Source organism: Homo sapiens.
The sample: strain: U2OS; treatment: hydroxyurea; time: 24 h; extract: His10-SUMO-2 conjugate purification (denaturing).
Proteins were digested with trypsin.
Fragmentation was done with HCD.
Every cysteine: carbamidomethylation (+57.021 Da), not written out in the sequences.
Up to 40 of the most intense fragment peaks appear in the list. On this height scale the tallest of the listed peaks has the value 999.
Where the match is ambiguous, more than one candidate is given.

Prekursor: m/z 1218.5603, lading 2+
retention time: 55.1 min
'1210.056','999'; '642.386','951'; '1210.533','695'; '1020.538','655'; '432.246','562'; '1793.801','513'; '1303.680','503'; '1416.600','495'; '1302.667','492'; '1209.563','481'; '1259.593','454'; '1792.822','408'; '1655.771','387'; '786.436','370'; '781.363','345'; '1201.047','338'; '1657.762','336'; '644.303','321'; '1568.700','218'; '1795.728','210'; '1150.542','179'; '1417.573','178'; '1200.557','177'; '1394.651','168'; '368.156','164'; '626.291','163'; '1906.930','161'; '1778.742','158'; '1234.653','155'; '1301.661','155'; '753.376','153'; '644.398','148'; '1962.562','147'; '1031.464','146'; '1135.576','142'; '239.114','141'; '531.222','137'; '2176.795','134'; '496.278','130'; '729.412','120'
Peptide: HTEYLHSSSCVDSFGSPLGLDK 99%
Modifications: only the fixed ones
Chemical formula: C105H158N28O37S
Calculated mass: 2435.1063 Da
Mass error: -0.1 ppm
Intensity explained: 60%
Cleavages seen: 15 of 21
Protein match: Zinc finger protein 644 (ZNF644, Q9H582)
Location: 604-625
Organism: Homo sapiens
Precursor neutral mass: 2435.106 Da
Residues the ladder does not order: H1-T2, S13-F14, P17-L18, L20-K22
Peaks accounted for:
239.11 → b(2)
368.16 → b(3)
432.25 → y(4)
496.28 → internal PLGLD
531.22 → b(4)
626.29 → b(5)-H2O
642.39 → y(6)
644.30 → b(5)
729.41 → y(7)
781.36 → b(6)
786.44 → y(8)
1020.54 → y(10)
1031.46 → b(19)++
1135.58 → y(11)
1209.56 → precursor-H2O++
1210.06 → precursor-NH3++
1234.65 → y(12)
1394.65 → y(13)
1416.60 → b(12)
1568.70 → y(15)
1655.77 → y(16)
1792.82 → y(17)